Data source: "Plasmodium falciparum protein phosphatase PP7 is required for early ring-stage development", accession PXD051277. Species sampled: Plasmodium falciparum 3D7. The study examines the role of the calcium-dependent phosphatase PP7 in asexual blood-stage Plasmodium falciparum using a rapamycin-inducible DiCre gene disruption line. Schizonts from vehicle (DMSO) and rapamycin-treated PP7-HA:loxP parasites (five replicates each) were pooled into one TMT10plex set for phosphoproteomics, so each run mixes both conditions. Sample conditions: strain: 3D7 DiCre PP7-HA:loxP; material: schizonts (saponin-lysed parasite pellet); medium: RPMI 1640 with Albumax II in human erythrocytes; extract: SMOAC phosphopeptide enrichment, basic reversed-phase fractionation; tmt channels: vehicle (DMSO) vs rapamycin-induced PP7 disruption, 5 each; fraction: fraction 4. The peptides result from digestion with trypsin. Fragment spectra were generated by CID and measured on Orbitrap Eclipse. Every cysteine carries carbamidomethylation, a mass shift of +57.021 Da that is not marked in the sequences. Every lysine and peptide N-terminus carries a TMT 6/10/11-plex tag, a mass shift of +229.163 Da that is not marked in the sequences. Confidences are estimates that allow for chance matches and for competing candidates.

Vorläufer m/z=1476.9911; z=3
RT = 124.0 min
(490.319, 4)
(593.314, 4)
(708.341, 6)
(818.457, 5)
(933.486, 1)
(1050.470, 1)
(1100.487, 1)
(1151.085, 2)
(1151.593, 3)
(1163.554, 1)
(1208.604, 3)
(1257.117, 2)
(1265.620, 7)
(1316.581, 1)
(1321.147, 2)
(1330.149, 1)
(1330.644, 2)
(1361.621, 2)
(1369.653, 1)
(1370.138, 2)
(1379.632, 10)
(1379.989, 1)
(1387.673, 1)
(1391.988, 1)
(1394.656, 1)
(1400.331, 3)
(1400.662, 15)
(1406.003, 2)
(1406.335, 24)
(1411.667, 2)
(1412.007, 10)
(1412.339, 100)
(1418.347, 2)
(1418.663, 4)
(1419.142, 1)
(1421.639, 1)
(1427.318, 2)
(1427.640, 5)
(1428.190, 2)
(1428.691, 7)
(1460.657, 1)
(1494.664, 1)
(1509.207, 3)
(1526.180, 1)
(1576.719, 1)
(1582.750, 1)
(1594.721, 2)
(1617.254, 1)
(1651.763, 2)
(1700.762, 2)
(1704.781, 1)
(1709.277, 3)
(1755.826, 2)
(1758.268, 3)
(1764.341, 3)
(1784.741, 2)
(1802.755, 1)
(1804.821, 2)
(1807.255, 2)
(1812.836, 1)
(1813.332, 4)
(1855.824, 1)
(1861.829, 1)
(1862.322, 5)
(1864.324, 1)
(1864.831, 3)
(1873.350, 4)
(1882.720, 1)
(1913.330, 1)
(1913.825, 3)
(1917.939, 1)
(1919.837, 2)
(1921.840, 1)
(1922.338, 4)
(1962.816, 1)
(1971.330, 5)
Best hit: TFDDNNNLTDNTPLINRLNDENNEFS[Phospho]S[Phospho]NNVDNK, 90%
Modifications: phosphorylation on S26 and phosphorylation on S27
Molecular formula: C172[13C]8H282N50[15N]2O74P2
Monoisotopic mass: 4427.9586 Da
Precursor error: -1.6 ppm
Explained intensity: 18%
From protein: DNA topoisomerase 2 (PF3D7_1433500, Q8ILC8)
Protein positions: 1300-1332
Organism: Plasmodium falciparum
Observed mass: 4427.951 Da
Order taken from the database: T1-D3, T9-D10, N11-T12, P13-I15, N16-L18, N19-D20, N22-N28, N29-D31, N32-K33
Peak annotations: {"y2": 490.319, "b3": 593.314, "b4": 708.341, "y5": 818.457, "b7": 1050.470, "b18^2+": 1151.085, "b18^2+ iso1": 1151.593, "b8": 1163.554, "b20-17^2+": 1257.117, "b20^2+": 1265.620, "b21-18^2+": 1321.147, "b21^2+": 1330.149, "b21^2+ iso1": 1330.644, "b10-18": 1361.621, "b10": 1379.632, "b12-18": 1576.719, "b12": 1594.721, "y13-17": 1882.720, "b15": 1917.939}